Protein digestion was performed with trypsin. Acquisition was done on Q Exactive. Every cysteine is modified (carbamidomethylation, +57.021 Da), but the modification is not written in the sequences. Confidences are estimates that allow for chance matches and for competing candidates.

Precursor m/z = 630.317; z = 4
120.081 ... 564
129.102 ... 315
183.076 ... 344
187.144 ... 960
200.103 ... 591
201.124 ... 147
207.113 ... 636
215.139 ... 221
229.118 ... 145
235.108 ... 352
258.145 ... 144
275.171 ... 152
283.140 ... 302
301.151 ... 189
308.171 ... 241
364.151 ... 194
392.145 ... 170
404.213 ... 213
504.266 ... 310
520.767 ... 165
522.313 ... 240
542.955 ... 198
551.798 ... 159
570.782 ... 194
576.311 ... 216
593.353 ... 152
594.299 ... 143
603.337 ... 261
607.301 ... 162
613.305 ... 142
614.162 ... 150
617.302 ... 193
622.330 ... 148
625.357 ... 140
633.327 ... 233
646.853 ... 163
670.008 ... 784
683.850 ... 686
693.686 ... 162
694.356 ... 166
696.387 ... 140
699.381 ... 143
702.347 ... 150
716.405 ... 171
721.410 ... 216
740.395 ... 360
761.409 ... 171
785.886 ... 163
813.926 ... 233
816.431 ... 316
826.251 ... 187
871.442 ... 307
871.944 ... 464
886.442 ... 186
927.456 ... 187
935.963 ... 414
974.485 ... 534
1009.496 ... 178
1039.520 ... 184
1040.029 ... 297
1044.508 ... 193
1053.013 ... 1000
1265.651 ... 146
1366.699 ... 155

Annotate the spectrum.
{"120.081": "imm F", "129.102": "y1-H2O", "183.076": "b2-NH3", "187.144": "int TI-CO", "200.103": "b2", "201.124": "int IS", "207.113": "int SF-CO", "215.139": "int TI", "235.108": "int SF", "258.145": "y3-NH3", "275.171": "y3", "283.140": "b3-H2O", "301.151": "b3", "364.151": "int SFE", "392.145": "int FED", "404.213": "y4", "542.955": "y15+++", "551.798": "y11++", "633.327": "y12++", "683.850": "y13++", "702.347": "y19+++", "740.395": "y14++", "813.926": "y15++", "871.442": "y16++", "871.944": "y16++ isotope", "927.456": "y17-NH3++", "935.963": "y17++", "974.485": "y10", "1009.496": "y18++", "1044.508": "y19-NH3++", "1053.013": "y19++", "1265.651": "y12", "1366.699": "y13"}

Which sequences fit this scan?
AQTISFEDFITYKGEQGAKEAGK [99%]

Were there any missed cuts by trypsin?
The peptide has 2, after K13 and K19.

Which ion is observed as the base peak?
Peak m/z 1053.013 -> y19++: the last 19 residues (SFEDFITYKGEQGAKEAGK), charge 2+.

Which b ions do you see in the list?
b2 and b3.

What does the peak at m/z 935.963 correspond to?
m/z 935.963 represents y17++, namely the last 17 residues (EDFITYKGEQGAKEAGK), charge 2+.